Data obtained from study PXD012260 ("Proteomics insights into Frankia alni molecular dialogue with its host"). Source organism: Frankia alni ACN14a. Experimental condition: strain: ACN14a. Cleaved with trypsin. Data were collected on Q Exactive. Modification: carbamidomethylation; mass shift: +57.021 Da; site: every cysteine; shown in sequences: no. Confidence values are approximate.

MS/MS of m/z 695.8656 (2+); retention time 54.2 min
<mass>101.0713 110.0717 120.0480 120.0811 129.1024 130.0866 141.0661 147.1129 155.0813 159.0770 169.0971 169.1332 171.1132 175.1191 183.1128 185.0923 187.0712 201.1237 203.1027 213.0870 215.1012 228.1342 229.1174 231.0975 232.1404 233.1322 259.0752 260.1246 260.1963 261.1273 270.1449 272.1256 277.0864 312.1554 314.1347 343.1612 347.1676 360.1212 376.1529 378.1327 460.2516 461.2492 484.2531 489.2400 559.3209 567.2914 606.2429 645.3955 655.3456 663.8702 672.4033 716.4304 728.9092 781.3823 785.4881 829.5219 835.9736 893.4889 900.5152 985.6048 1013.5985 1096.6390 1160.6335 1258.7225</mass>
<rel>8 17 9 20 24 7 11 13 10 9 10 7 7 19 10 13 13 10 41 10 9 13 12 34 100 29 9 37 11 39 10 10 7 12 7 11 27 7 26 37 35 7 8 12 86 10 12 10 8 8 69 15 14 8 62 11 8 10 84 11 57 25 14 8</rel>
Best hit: TEM[Oxidation]LDLIVIDGR (confidence 0.99)
Mods: oxidation on M3; Molecular formula: C59H103N15O21S; Calculated monoisotopic mass: 1389.7174 Da; Bond coverage: 10 of 11; Protein: succinate dehydrogenase (sdhA, Q0RE27); Protein positions: 197-208; Protein's organism: Frankia alni; Neutral mass: 1389.717 Da; Order not shown by the fragments: T1-E2
Ions assigned: 175.1191 (y1); 232.1404 (y2); 347.1676 (y3); 460.2516 (y4); 559.3209 (y5); 672.4033 (y6); 785.4881 (y7); 900.5152 (y8); 1013.5985 (y9); 1160.6335 (y10); 231.0975 (b2); 378.1327 (b3); 606.2429 (b5); 1096.6390 (y10-CH4SO); 213.0870 (b2-H2O); 314.1347 (b3-CH4SO); 360.1212 (b3-H2O); 203.1027 (a2); 663.8702 (parent-CH4SO 2+); 201.1237 (int(LD-CO)); 229.1174 (int(LD)); 233.1322 (int(M[Oxidation]L-CO)); 259.0752 (int(EM[Oxidation]-H2O)); 261.1273 (int(M[Oxidation]L)); 277.0864 (int(EM[Oxidation])); 376.1529 (int(M[Oxidation]LD)); 489.2400 (int(M[Oxidation]LDL))
Probable second peptide in the scan: AGVDPATLTTTAGVLAAADKIK (3+, m/z 695.39): 147.1129 (y1); 228.1342 (b3); 260.1963 (y2); 343.1612 (b4); 645.3955 (y6); 716.4304 (y7); 985.6048 (y10)